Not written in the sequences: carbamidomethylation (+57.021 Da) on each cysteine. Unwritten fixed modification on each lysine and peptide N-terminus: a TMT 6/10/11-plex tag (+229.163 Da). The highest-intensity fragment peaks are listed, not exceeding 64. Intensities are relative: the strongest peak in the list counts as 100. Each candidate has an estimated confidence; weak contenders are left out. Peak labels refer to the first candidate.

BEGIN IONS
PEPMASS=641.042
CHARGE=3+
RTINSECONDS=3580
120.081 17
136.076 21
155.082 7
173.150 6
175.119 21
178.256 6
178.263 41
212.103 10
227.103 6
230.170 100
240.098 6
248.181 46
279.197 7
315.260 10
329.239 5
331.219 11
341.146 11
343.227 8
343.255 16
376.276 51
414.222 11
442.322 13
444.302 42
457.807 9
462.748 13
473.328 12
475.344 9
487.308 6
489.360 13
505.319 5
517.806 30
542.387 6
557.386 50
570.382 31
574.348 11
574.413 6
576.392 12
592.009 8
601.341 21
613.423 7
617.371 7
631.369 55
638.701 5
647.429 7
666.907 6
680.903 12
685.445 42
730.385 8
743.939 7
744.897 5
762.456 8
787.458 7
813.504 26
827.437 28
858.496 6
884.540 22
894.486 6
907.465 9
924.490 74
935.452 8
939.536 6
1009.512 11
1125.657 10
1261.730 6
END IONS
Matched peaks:
  175.119 y1 +R
  601.341 y5
  730.385 y6 +E
  827.437 y7 +P
  414.222 y7 2+
  924.490 y8 +P
  462.748 y8 2+
  331.219 b1 +T
  444.302 b2 +L
  557.386 b3 +L
  685.445 b4 +Q
  813.504 b5 +Q
  884.540 b6 +A
  907.465 y8-NH3
  230.170 intact tag
First choice: TLLQQALPPEAQQVR
How sure: high, 99%
Calculated mass: 1920.0996 Da; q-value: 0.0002; Precursor neutral mass: 1920.104 Da

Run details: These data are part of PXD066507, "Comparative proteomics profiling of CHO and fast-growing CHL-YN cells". The origin of the sample is Cricetulus griseus. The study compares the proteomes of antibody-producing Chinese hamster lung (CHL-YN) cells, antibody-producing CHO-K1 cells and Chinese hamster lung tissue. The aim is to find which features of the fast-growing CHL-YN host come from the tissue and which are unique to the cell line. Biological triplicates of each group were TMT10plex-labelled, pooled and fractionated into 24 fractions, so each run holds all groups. Conditions of this sample: tmt channels: CHO-K1-IgG cells, CHL-YN-IgG cells, lung tissue (triplicates); fraction: 12. Cleaved with trypsin. Spectra were acquired by HCD fragmentation; the instrument was Orbitrap Fusion Lumos.